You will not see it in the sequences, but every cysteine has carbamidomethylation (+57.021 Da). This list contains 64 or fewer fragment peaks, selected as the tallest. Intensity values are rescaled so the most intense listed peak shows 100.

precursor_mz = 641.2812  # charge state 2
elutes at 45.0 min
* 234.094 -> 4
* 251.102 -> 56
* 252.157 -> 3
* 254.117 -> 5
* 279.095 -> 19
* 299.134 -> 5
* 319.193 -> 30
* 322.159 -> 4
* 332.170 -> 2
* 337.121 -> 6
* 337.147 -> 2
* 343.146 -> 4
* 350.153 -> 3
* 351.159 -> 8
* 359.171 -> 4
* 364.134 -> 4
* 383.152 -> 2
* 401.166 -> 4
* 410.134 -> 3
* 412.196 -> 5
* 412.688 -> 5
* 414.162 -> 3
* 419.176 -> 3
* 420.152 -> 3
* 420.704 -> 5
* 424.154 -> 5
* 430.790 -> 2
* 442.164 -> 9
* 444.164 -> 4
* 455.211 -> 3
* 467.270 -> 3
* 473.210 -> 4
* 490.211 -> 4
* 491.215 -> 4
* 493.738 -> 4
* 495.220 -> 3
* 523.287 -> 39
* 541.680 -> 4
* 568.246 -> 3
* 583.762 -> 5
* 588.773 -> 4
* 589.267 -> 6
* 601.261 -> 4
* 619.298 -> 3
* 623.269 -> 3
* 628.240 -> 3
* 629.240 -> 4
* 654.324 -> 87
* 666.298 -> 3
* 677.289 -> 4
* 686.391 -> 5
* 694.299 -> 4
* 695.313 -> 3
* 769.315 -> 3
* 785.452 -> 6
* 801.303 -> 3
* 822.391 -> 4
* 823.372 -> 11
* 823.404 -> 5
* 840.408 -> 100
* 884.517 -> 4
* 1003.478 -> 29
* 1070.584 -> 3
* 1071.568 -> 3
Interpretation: DYYWMGFTAK 99%
Modifications: none | Theoretical neutral mass: 1280.5536 Da | Precursor mass error: -4.5 ppm | Organism: Caulobacter vibrioides
Peak identities: 251.10 is a2, 279.10 is b2, 319.19 is y3, 412.20 is y7-NH3(2+), 414.16 is a3, 420.70 is y7(2+), 424.15 is b3-H2O, 442.16 is b3, 523.29 is y5, 583.76 is y9(2+), 628.24 is b4, 654.32 is y6, 822.39 is y7-H2O, 823.37 is y7-NH3, 840.41 is y7, 1003.48 is y8

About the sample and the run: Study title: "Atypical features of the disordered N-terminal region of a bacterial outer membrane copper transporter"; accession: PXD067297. The sample was taken from Caulobacter vibrioides NA1000. Sample details: strain: NA1000; medium: PYE. The protein sample was treated with trypsin for digestion. Mass spectrometer used: timsTOF Pro.